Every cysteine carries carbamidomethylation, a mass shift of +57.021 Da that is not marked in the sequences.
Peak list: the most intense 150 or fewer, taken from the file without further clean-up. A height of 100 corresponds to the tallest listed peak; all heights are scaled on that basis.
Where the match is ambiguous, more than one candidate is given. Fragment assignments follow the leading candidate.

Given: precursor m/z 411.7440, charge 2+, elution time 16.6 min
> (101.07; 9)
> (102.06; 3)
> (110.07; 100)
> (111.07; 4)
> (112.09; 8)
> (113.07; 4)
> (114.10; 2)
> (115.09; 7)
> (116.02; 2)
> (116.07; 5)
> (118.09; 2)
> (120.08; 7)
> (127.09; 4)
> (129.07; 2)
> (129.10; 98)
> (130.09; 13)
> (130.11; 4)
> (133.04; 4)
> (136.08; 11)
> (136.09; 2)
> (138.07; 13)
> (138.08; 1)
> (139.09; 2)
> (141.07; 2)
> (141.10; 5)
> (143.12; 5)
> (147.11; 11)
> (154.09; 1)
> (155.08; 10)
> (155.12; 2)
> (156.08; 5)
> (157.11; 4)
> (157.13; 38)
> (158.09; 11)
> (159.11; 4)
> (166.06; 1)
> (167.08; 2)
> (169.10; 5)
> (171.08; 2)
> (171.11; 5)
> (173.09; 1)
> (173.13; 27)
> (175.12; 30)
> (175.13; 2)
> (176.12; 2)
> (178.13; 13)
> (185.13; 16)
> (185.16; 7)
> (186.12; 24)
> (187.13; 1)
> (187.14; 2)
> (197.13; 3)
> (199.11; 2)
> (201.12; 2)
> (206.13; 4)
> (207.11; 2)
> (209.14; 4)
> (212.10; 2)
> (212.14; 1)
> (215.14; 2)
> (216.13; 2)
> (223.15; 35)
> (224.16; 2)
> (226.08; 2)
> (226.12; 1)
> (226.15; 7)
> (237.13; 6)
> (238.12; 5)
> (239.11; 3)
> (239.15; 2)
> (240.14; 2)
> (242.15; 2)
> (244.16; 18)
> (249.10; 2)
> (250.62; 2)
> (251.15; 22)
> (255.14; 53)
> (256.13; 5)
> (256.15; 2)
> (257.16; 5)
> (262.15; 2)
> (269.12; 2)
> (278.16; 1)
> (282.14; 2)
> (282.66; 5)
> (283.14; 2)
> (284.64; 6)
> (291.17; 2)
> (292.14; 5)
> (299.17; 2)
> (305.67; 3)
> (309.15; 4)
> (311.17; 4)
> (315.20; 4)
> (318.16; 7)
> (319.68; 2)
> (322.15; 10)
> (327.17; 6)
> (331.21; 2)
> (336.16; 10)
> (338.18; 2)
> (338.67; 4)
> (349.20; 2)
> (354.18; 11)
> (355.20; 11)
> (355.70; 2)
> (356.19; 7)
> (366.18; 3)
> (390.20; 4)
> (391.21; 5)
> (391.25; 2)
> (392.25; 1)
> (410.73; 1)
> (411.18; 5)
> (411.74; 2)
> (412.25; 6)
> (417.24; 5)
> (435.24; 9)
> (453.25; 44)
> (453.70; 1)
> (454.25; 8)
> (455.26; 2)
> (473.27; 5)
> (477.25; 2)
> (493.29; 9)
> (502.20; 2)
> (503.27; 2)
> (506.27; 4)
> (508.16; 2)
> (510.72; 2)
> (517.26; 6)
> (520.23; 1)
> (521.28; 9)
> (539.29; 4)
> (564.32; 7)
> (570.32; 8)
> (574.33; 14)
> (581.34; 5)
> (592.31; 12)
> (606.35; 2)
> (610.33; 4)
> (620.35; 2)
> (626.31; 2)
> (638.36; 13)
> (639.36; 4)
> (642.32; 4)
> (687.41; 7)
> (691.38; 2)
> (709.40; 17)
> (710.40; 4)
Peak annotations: 118.09 is y1 +V, 255.14 is y2 +H, 356.19 is y3 +T, 453.25 is y4 +P, 581.34 is y5 +K, 291.17 is y5^2, 638.36 is y6 +G, 319.68 is y6^2, 709.40 is y7 +A, 355.20 is y7^2, 185.13 is b2 +LA, 242.15 is b3 +G, 237.13 is y2-H2O, 338.18 is y3-H2O, 435.24 is y4-H2O, 564.32 is y5-NH3, 282.66 is y5-NH3^2, 620.35 is y6-H2O, 311.17 is y6-NH3^2, 691.38 is y7-H2O, 157.13 is a2, 257.16 is internal AGK, 318.16 is internal PTH-H2O, 336.16 is internal PTH, 110.07 is immonium H, 111.07 is immonium H 13C, 256.15 is y2 13C, 355.70 is y7^2 13C, 454.25 is y4 13C, 639.36 is y6 13C, 710.40 is y7 13C
Matches:
- LAGKPTHV (confidence 99%)
Mods: none
Molecular formula: C37H63N11O10
Precursor mass error: -3.0 ppm
Explained intensity: 35%
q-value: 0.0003
Protein: Isoform 1 of Immunoglobulin heavy constant alpha 1 (IGHA1, P01876-1)
Location: 332-339
Precursor neutral mass: 821.473 Da

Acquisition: Organisms in this study: Mycobacterium tuberculosis and Homo sapiens. Sample details: extract: FASP tryptic digest. Digestion protease: trypsin. MS instrument: Q Exactive | fragmentation: HCD.